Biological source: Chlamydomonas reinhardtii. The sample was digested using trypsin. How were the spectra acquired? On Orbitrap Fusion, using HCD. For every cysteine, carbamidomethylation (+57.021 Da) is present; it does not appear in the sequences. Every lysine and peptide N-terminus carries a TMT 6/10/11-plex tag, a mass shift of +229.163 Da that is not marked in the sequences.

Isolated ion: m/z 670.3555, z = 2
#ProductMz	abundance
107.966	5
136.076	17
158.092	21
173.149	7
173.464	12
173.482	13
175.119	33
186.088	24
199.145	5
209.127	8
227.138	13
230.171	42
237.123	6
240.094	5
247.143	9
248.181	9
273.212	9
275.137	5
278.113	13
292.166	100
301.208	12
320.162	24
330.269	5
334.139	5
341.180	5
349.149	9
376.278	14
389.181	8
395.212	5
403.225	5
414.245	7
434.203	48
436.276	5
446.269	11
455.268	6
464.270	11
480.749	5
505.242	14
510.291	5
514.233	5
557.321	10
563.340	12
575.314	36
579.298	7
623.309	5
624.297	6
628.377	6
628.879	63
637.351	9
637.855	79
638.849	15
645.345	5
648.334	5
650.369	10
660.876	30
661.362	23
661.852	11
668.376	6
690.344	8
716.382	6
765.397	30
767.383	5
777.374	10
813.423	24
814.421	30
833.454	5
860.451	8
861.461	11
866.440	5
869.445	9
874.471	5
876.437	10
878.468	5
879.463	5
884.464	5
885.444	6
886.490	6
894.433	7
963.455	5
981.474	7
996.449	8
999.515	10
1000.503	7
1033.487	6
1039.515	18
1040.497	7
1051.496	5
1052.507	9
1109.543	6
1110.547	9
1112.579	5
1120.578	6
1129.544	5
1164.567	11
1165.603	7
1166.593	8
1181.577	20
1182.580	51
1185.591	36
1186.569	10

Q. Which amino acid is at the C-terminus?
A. Arginine (R).

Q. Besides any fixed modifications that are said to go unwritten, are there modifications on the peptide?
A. Yes, the peptide is modified: deamidation on N5.

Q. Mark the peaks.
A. y1 = 175.12, y4 = 446.27, y5 = 575.31, y6 = 690.34, y7 = 777.37, y8 = 876.44, y9 = 1039.52, b1 = 301.21, b2 = 464.27, b3 = 563.34, b4 = 650.37, b5 = 765.40, b6 = 894.43, b7 = 981.47, b8 = 1052.51, b9 = 1165.60, y1-NH3 = 158.09, b7-H2O = 963.46, a1 = 273.21, a2 = 436.28, a6 = 866.44, p-NH3++ = 661.85, imm. Y = 136.08, whole tag = 230.17

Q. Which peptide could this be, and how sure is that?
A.
1. AYVSN(+0.98)ESAIR | 0.99